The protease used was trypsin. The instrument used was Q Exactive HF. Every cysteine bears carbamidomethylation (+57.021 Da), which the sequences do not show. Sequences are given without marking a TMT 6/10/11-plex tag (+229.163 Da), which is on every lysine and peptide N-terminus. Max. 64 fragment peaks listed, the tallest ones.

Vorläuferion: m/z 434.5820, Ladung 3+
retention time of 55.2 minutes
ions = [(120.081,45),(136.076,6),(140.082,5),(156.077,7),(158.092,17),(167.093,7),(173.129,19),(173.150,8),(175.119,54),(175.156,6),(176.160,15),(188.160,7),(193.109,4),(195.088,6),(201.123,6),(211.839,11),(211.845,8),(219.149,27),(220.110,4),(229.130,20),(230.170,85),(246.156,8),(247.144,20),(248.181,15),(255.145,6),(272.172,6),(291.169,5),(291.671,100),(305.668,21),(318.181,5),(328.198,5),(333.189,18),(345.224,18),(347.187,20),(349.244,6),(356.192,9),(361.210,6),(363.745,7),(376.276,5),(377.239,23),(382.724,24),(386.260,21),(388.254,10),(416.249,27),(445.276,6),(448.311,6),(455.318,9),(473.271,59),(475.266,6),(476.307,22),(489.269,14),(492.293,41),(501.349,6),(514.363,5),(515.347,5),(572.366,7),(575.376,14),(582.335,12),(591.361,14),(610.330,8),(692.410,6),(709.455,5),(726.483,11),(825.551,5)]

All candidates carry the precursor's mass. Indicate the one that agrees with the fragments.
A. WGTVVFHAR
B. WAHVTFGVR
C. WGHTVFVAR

C (WGHTVFVAR).

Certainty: firm
Peak annotations: 120.081 immonium F; 158.092 y1-NH3; 167.093 int GH-CO; 173.129 int TV-CO; 175.119 y1; 195.088 int GH; 201.123 int TV; 219.149 int VF-CO; 229.130 y2-NH3; 230.170 cleaved tag; 246.156 y2; 247.144 int VF; 305.668 b3²⁺; 318.181 int FVA; 328.198 y3-NH3; 345.224 y3; 347.187 b4-H2O²⁺; 356.192 b4²⁺; 388.254 a1; 416.249 b1; 445.276 a2; 473.271 b2; 475.266 y4-NH3; 492.293 y4; 582.335 a3; 591.361 y5; 610.330 b3; 692.410 y6